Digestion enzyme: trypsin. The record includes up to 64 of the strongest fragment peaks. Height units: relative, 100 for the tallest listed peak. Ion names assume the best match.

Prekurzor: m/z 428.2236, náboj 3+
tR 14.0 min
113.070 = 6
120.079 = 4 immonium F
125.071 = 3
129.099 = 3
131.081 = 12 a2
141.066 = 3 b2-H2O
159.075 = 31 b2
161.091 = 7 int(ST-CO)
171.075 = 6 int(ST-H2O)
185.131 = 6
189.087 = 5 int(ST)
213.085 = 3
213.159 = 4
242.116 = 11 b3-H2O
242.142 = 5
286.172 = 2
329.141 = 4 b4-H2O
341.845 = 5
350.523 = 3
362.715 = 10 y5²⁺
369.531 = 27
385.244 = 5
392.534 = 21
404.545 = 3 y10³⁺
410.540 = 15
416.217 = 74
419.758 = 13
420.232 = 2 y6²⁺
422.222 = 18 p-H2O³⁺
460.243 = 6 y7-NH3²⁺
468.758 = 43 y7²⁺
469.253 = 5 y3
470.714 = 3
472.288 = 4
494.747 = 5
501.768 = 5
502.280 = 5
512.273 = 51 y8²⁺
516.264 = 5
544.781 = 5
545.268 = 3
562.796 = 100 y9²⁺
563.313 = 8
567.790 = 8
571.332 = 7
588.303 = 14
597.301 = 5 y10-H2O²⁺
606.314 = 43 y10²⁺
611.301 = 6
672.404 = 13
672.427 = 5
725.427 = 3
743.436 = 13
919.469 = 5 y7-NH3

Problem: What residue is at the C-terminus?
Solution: The residue is arginine (R).

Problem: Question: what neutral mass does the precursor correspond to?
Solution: The m/z less the proton mass (1.00728), all multiplied by 3, is 1281.649 Da.

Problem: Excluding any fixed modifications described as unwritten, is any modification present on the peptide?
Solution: Modifications to report: none.

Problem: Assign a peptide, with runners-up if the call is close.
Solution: ASTSPDRVFFR
Estimated confidence: 99%